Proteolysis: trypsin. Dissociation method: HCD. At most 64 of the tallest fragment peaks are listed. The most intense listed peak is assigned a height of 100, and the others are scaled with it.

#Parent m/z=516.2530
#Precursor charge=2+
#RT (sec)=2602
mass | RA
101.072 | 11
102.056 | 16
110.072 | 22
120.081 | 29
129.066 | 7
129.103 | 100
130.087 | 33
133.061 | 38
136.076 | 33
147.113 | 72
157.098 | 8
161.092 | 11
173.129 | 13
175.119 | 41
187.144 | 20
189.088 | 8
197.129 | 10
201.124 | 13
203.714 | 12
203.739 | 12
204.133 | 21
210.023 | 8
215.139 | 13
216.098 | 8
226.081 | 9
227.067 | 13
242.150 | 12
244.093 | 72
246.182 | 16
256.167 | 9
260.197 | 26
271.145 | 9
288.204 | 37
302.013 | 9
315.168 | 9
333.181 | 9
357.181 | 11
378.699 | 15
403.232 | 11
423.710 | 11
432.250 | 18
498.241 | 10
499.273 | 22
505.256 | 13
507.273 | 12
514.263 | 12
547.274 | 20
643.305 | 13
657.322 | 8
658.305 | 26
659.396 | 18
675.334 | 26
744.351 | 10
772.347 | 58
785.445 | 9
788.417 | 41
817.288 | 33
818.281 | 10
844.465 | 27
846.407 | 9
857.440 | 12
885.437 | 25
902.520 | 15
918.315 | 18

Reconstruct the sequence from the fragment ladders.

Precursor: m/z 516.2530; charge: 2+; neutral mass: 1030.491 Da.

In the y series, reading runs from the C-terminus and begins at water plus a proton (19.018):
y1 147.113: +128.095 = K
y2 204.133: +57.020 = G
y3 333.181: +129.048 = E
y4 432.250: +99.069 = V
y5 547.274: +115.024 = D
y6 675.334: +128.060 = Q
y7 788.417: +113.083 = L/I
From: last y ion; to: whole peptide (MH+); difference: 243.08 = tentatively D + Q, or E + N, or G + W, order unknown

b ions read from the N-terminal end; the starting point is a proton (1.007):
b2 244.093: +243.086 = tentatively D + Q, or E + N, or G + W, order unknown
b3 357.181: +113.088 = L/I

Partial sequence: [243.086]LQDVEGK. Leu and Ile weigh the same, so both are written L.

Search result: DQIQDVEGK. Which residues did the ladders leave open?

- DQ: calculated 243.086, observed 243.086
Whole peptide: calculated 1030.493 Da, measured 1030.491.

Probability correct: 99%
Marked peaks: 101.07 = immonium Q, 102.06 = immonium E, 129.10 = y1-H2O, 130.09 = y1-NH3, 147.11 = y1, 204.13 = y2, 216.10 = a2, 226.08 = b2-H2O, 227.07 = b2-NH3, 244.09 = b2, 315.17 = y3-H2O, 333.18 = y3, 357.18 = b3, 432.25 = y4, 547.27 = y5, 657.32 = y6-H2O, 658.31 = y6-NH3, 675.33 = y6, 788.42 = y7